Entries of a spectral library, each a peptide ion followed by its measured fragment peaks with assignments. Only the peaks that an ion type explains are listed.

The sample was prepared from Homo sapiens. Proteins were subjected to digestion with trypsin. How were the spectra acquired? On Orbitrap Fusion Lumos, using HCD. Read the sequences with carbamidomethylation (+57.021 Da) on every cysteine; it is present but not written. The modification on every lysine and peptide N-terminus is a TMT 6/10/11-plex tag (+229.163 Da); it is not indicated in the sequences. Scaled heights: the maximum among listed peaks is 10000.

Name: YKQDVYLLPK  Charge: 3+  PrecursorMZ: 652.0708
136.08[645] "Imm-Y"
230.17[3611] "intact tag"
237.17[630] "y2²⁺"
375.75[348] "b2²⁺"
376.28[2228] "y1"
393.23[369] "b1"
439.78[385] "b3²⁺"
473.33[10000] "y2"
497.29[9937] "b4²⁺"
546.83[2729] "b5²⁺"
586.41[1506] "y3"
628.36[4485] "b6²⁺"
684.90[2617] "b7²⁺"
685.40[2952] "b7²⁺ isotope"
699.50[700] "y4"
741.44[722] "b8²⁺"
741.94[865] "b8²⁺ isotope"
862.56[649] "y5"
961.63[475] "y6"
993.58[918] "b4"
1092.65[464] "b5"
1255.70[571] "b6"
1256.71[604] "b6 isotope"
1368.79[421] "b7"
1369.79[497] "b7 isotope"
Probability correct: 0.99

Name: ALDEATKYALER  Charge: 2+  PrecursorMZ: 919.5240
175.12[3883] "y1"
230.17[5792] "intact tag"
273.21[1172] "a1"
301.21[3843] "b1"
304.16[406] "y2"
386.30[459] "a2"
414.29[1662] "b2"
488.28[647] "y4"
529.32[6645] "b3"
590.85[1077] "y8²⁺"
630.37[540] "a4"
646.37[417] "y9-H2O²⁺"
651.35[982] "y5"
655.37[5043] "y9²⁺"
658.36[1747] "b4"
675.89[1131] "b8²⁺"
711.40[1863] "b9²⁺"
712.88[398] "y10²⁺"
729.40[825] "b5"
767.95[1243] "b10²⁺"
769.43[734] "y11²⁺"
832.47[3365] "b11²⁺"
910.52[3966] "p-H2O²⁺"
911.01[10000] "p-NH3²⁺"
1109.64[872] "y7"
1180.69[2087] "y8"
1187.70[775] "b7"
1309.73[5036] "y9"
1350.77[511] "b8"
1407.74[484] "y10-NH3"
1421.80[871] "b9"
1424.75[1883] "y10"
1537.84[2066] "y11"
1663.91[1311] "b11"
Probability correct: 0.99

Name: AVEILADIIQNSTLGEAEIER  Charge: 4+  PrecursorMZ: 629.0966
175.12[2566] "y1"
187.07[789] "internal-AD"
201.09[1396] "internal-EA"
230.17[2483] "intact tag"
242.15[829] "internal-IQ"
254.15[1597] "internal-TLG-H2O"
272.16[1298] "internal-TLG"
300.16[4849] "internal-LAD"
304.16[806] "y2"
400.28[1023] "b2"
417.25[1300] "y3"
529.32[7966] "b3"
546.29[1056] "y4"
617.33[2476] "y5"
642.40[10000] "b4"
746.37[1441] "y6"
755.49[2770] "b5"
803.39[7726] "y7"
916.48[3006] "y8"
941.55[6143] "b7"
1017.52[1183] "y9"
1054.63[1586] "b8"
1104.55[989] "y10"
1218.59[1809] "y11"
Probability correct: 0.99